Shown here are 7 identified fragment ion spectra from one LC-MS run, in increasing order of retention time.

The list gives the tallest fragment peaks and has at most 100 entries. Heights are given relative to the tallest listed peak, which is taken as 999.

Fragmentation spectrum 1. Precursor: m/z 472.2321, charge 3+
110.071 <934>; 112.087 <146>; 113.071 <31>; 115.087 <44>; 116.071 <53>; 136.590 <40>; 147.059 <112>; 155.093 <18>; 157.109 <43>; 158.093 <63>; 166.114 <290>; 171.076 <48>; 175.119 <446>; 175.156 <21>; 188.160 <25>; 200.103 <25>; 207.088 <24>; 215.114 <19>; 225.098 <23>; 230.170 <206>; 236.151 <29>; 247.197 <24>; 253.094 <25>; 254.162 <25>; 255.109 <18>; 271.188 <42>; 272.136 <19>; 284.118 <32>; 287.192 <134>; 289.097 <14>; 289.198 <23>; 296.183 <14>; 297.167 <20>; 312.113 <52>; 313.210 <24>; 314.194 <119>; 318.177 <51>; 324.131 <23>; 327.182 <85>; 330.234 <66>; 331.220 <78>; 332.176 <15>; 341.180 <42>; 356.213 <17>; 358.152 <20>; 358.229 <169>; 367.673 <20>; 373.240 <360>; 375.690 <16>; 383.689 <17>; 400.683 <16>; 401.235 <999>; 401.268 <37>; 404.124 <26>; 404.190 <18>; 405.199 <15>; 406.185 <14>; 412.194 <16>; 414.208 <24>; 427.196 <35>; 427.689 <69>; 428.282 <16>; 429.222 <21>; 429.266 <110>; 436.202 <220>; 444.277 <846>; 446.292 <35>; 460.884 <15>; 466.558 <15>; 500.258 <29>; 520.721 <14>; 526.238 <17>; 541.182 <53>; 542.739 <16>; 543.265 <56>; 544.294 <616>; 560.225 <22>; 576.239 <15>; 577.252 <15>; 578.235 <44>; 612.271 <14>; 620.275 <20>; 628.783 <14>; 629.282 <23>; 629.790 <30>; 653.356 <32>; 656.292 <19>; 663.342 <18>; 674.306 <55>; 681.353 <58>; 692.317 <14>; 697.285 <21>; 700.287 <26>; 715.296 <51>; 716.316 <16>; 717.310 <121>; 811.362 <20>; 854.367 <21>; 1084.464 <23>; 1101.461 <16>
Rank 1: [+229.1629]-QADHC[+71.0371]NDRR (prob. 90%)
Ions assigned:
110.071 → Imm-H
112.087 → Imm-R-NH3
157.109 → y_1-H2O+
158.093 → y_1-NH3+
166.114 → y_2++
175.119 → y_1+
215.114 → y_3-NH3++
225.098 → internal DH-CO
230.170 → cleaved tag
253.094 → internal DH
272.136 → y_4-NH3++
284.118 → internal HC[+71.0371]-CO
289.097 → internal C[+71.0371]N
312.113 → internal HC[+71.0371]
313.210 → y_2-H2O+
314.194 → y_2-NH3+
324.131 → internal ADH
330.234 → a_1+
331.220 → y_2+
332.176 → b_4-H2O++
341.180 → b_4++
358.229 → b_1+
367.673 → y_5++
401.268 → a_2+
404.124 → internal C[+71.0371]ND
427.196 → y_6-H2O++
427.689 → y_6-NH3++
429.222 → y_3-NH3+
429.266 → b_2+
436.202 → y_6++
466.558 → precursor-NH3+++
520.721 → y_8-NH3++
541.182 → internal DHC[+71.0371]N
542.739 → b_7++
543.265 → y_4-NH3+
544.294 → b_3+
560.225 → internal C[+71.0371]NDR
612.271 → b_8-NH3++
653.356 → a_4+
663.342 → b_4-H2O+
681.353 → b_4+
717.310 → y_5-NH3+
854.367 → y_6-NH3+
1084.464 → b_7+

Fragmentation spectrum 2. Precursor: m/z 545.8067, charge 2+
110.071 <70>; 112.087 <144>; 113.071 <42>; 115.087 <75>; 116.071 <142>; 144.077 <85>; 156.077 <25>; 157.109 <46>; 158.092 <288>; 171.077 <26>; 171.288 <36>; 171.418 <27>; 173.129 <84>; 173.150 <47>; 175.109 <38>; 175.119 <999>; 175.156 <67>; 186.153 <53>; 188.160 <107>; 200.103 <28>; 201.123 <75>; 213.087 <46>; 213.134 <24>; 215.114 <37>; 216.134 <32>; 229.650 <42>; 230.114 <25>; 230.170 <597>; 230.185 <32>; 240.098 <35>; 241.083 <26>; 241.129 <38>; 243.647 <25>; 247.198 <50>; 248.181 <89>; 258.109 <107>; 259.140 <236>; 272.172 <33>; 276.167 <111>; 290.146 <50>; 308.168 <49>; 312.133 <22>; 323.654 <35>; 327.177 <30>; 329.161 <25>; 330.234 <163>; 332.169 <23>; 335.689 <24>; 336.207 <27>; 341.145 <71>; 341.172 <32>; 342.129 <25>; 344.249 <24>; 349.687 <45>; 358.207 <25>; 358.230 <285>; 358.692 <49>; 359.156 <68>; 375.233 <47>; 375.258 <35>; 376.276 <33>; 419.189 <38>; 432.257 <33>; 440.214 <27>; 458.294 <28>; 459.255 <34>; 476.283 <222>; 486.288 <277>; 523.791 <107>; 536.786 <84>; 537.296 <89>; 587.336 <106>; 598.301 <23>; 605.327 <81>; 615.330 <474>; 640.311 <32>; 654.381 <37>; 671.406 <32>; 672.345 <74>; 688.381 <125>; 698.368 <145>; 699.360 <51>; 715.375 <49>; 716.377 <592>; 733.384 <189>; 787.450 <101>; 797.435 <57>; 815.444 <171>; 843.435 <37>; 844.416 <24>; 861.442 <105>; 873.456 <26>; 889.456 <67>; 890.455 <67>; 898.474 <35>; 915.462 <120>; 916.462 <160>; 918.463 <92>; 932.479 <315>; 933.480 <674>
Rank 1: [+229.1629]-QQETVTR (prob. 99%)
Ions assigned:
112.087 → Imm-R-NH3
157.109 → y_1-H2O+
158.092 → y_1-NH3+
173.129 → internal TV-CO
175.119 → y_1+
201.123 → internal TV
230.114 → internal QE-CO
230.170 → cleaved tag
240.098 → internal QE-H2O
258.109 → internal QE
259.140 → y_2-NH3+
276.167 → y_2+
330.234 → a_1+
341.145 → internal QET-H2O
358.207 → y_3-NH3+
358.230 → b_1+
359.156 → internal QET
375.233 → y_3+
458.294 → a_2+
459.255 → y_4-NH3+
476.283 → y_4+
486.288 → b_2+
537.296 → precursor-NH3++
587.336 → a_3+
598.301 → b_3-NH3+
605.327 → y_5+
615.330 → b_3+
688.381 → a_4+
698.368 → b_4-H2O+
715.375 → y_6-H2O+
716.377 → b_4+
733.384 → y_6+
787.450 → a_5+
797.435 → b_5-H2O+
815.444 → b_5+

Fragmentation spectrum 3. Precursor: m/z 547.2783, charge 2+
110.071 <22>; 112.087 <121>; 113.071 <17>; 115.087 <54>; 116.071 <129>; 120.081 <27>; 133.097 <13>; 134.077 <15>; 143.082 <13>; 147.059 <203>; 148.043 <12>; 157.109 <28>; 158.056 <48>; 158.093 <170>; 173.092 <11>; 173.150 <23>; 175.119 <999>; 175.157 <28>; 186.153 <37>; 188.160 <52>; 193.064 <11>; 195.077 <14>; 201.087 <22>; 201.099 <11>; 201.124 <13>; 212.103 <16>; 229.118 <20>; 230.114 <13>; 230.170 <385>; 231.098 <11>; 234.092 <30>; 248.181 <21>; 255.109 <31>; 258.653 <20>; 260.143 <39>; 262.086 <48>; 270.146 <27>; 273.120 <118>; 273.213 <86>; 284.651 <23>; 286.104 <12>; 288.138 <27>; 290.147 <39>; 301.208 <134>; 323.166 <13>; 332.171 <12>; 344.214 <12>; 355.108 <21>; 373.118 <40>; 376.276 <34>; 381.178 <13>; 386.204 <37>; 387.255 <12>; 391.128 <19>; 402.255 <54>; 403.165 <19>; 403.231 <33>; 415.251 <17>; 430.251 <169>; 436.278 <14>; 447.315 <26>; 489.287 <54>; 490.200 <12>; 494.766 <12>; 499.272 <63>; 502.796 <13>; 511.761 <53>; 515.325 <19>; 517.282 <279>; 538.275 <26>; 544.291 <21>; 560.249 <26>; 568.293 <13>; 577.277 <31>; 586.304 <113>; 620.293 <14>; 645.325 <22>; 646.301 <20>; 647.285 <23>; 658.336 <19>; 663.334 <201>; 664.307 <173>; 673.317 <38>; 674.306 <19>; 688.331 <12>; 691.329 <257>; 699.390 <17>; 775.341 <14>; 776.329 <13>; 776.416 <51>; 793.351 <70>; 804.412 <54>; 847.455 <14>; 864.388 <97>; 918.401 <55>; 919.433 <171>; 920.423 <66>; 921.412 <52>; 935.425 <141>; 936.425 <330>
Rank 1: [+229.1629]-AESC[+71.0371]LDR (prob. 90%)
Ions assigned:
112.087 → Imm-R-NH3
157.109 → y_1-H2O+
158.093 → y_1-NH3+
175.119 → y_1+
201.124 → internal LD-CO
229.118 → internal LD
230.170 → cleaved tag
234.092 → internal SC[+71.0371]-CO
260.143 → internal C[+71.0371]L-CO
262.086 → internal SC[+71.0371]
273.120 → y_2-NH3+
273.213 → a_1+
288.138 → internal C[+71.0371]L
290.147 → y_2+
301.208 → b_1+
373.118 → internal ESC[+71.0371]-H2O
386.204 → y_3-NH3+
391.128 → internal ESC[+71.0371]
402.255 → a_2+
403.165 → internal C[+71.0371]LD
403.231 → y_3+
430.251 → b_2+
489.287 → a_3+
490.200 → internal SC[+71.0371]LD
499.272 → b_3-H2O+
517.282 → b_3+
538.275 → precursor-H2O++
560.249 → y_4-NH3+
577.277 → y_4+
646.301 → y_5-H2O+
647.285 → y_5-NH3+
663.334 → a_4+
664.307 → y_5+
673.317 → b_4-H2O+
691.329 → b_4+
775.341 → y_6-H2O+
776.329 → y_6-NH3+
776.416 → a_5+
793.351 → y_6+
804.412 → b_5+
919.433 → b_6+

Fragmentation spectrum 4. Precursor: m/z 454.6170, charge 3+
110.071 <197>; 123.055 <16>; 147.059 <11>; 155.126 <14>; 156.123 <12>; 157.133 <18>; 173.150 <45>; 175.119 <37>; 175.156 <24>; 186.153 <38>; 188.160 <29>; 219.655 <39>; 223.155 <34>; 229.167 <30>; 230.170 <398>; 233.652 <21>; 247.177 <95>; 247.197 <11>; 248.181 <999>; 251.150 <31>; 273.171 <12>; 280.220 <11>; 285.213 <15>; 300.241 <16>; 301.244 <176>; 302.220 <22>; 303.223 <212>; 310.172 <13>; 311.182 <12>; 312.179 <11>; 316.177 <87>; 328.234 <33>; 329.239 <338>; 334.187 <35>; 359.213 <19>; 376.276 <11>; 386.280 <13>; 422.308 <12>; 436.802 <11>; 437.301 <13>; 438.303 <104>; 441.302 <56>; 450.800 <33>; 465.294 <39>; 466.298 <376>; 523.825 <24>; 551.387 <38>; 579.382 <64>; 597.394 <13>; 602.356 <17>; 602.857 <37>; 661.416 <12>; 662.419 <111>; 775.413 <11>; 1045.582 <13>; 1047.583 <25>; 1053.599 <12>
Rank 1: [+229.1629]-K[+229.1629]LAEC[+71.0371]IR (prob. 90%)
Ions assigned:
175.119 → y_1+
230.170 → cleaved tag
386.280 → b_3++
450.800 → b_4++
775.413 → y_6+

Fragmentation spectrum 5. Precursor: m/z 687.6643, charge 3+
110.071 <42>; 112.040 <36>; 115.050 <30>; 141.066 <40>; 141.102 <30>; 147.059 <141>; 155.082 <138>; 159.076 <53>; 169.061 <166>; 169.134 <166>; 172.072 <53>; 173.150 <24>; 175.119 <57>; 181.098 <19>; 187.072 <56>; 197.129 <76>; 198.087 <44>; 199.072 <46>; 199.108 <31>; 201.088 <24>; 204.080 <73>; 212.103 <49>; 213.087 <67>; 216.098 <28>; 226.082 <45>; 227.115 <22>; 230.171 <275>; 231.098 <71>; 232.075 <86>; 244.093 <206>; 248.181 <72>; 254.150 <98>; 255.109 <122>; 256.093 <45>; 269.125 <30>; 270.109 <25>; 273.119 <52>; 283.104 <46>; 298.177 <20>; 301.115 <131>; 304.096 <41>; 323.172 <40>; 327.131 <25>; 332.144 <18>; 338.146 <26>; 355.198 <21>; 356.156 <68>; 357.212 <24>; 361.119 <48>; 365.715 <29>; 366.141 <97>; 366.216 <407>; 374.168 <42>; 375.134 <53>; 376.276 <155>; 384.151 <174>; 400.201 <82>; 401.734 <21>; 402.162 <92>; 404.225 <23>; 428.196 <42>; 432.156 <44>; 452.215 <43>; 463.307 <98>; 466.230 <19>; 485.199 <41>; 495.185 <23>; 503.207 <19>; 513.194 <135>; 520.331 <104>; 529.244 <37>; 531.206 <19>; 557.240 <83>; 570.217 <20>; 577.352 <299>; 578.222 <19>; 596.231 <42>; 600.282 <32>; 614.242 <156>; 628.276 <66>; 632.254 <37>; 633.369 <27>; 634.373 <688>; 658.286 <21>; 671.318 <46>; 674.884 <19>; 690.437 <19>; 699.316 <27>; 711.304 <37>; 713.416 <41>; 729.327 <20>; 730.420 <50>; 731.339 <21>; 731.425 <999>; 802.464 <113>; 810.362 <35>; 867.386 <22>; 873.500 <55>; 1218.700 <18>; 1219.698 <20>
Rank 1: [+42.0106]-SGGGTETPVGC[+71.0371]EAAPGGGSK[+229.1629] (prob. 90%)
Ions assigned:
115.050 → internal GG
155.082 → internal PG
159.076 → a_2+
169.061 → b_2-H2O+
169.134 → internal PV-CO
172.072 → internal GGG
181.098 → internal TP-H2O
187.072 → b_2+
197.129 → internal PV
199.108 → internal TP
201.088 → internal EA
204.080 → internal GC[+71.0371]-CO
212.103 → internal PGG
213.087 → internal TE-H2O
216.098 → a_3+
226.082 → b_3-H2O+
230.171 → cleaved tag
231.098 → internal TE
232.075 → internal GC[+71.0371]
244.093 → b_3+
254.150 → internal PVG
269.125 → internal PGGG
273.119 → a_4+
283.104 → b_4-H2O+
298.177 → internal TPV
301.115 → b_4+
304.096 → internal C[+71.0371]E
332.144 → internal TET
355.198 → internal TPVG
356.156 → internal PGGGS
357.212 → y_6-H2O++
361.119 → internal GC[+71.0371]E
366.216 → y_6++
374.168 → a_5+
375.134 → internal C[+71.0371]EA
376.276 → y_1+
384.151 → b_5-H2O+
401.734 → y_7++
402.162 → b_5+
428.196 → internal PVGC[+71.0371]
432.156 → internal GC[+71.0371]EA
463.307 → y_2+
503.207 → a_6+
513.194 → b_6-H2O+
520.331 → y_3+
531.206 → b_6+
557.240 → internal PVGC[+71.0371]E
577.352 → y_4+
614.242 → b_7-H2O+
628.276 → internal PVGC[+71.0371]EA
632.254 → b_7+
634.373 → y_5+
713.416 → y_6-H2O+
731.425 → y_6+
802.464 → y_7+
810.362 → b_9-H2O+
867.386 → b_10-H2O+
873.500 → y_8+

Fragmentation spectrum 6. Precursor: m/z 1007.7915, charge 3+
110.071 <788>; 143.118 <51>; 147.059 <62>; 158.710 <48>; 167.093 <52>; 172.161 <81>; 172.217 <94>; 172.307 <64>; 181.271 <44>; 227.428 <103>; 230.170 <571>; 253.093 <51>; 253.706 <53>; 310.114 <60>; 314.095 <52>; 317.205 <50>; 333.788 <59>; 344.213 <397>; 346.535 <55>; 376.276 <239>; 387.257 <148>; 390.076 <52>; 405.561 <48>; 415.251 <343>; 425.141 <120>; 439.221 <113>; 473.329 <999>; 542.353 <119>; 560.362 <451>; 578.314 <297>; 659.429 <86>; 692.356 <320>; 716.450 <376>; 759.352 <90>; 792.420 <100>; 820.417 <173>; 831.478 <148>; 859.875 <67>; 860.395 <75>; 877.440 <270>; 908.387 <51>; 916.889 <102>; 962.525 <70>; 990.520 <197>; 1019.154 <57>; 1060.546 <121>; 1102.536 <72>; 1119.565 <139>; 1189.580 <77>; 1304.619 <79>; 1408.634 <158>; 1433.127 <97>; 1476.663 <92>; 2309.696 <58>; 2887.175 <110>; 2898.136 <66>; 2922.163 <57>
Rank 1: [+229.1629]-NAYNQGLEC[+71.0371]DHGDDEGGDDGVSPK[+229.1629] (prob. 90%)
Ions assigned:
110.071 → Imm-H
230.170 → cleaved tag
253.093 → internal DH
310.114 → internal DHG
344.213 → b_1+
376.276 → y_1+
387.257 → a_2+
415.251 → b_2+
425.141 → internal DHGD
473.329 → y_2+
542.353 → y_3-H2O+
560.362 → y_3+
578.314 → b_3+
659.429 → y_4+
692.356 → b_4+
716.450 → y_5+
792.420 → a_5+
820.417 → b_5+
831.478 → y_6+
877.440 → b_6+
916.889 → b_14++
962.525 → a_7+
990.520 → b_7+
1060.546 → y_9+
1102.536 → b_8-NH3+
1119.565 → b_8+
1189.580 → y_10+
1304.619 → y_11+
1408.634 → b_10+
1476.663 → y_13+

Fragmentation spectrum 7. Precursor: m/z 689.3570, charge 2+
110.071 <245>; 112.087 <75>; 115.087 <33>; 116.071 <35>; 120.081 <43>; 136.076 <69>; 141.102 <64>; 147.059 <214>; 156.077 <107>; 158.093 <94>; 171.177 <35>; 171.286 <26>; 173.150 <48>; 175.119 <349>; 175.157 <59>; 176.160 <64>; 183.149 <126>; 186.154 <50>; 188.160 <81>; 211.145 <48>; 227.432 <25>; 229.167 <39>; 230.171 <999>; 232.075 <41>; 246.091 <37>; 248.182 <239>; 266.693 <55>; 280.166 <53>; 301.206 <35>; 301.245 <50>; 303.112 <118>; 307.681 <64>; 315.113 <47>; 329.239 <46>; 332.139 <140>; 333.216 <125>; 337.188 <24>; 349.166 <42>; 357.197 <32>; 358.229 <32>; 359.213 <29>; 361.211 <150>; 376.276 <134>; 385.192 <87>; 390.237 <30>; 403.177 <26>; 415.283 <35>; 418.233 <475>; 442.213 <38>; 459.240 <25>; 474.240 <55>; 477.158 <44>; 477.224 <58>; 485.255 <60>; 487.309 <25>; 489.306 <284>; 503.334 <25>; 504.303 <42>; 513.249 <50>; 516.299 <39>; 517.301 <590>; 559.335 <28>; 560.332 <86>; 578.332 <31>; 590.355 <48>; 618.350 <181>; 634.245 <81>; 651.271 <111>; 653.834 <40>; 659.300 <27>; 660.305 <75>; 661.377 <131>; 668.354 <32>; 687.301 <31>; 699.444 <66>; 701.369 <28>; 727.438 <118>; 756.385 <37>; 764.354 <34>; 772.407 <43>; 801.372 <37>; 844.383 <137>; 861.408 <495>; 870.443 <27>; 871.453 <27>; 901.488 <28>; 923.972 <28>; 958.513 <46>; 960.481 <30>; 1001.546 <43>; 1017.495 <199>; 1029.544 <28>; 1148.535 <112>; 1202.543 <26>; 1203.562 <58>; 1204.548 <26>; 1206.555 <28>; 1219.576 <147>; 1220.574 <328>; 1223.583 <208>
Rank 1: [+229.1629]-MGVPIC[+71.0371]GAC[+71.0371]R (prob. 90%)
Ions assigned:
112.087 → Imm-R-NH3
158.093 → y_1-NH3+
175.119 → y_1+
230.171 → cleaved tag
303.112 → internal C[+71.0371]GA
332.139 → y_2-NH3+
333.216 → a_1+
349.166 → y_2+
361.211 → b_1+
385.192 → internal PIC[+71.0371]
390.237 → a_2+
403.177 → y_3-NH3+
418.233 → b_2+
442.213 → internal PIC[+71.0371]G
477.158 → internal C[+71.0371]GAC[+71.0371]
477.224 → y_4+
489.306 → a_3+
513.249 → internal PIC[+71.0371]GA
517.301 → b_3+
634.245 → y_5-NH3+
651.271 → y_5+
687.301 → internal PIC[+71.0371]GAC[+71.0371]
699.444 → a_5+
727.438 → b_5+
764.354 → y_6+
844.383 → y_7-NH3+
861.408 → y_7+
901.488 → b_6+
958.513 → b_7+
960.481 → y_8+
1001.546 → a_8+
1017.495 → y_9+
1029.544 → b_8+

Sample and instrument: The sample derives from Homo sapiens. Sample details: strain: HUDEP2; material: cells; mixed conditions: wild type and HBB knockout. Protein cleavage by trypsin. Instrument: LTQ Orbitrap (fragmentation by HCD).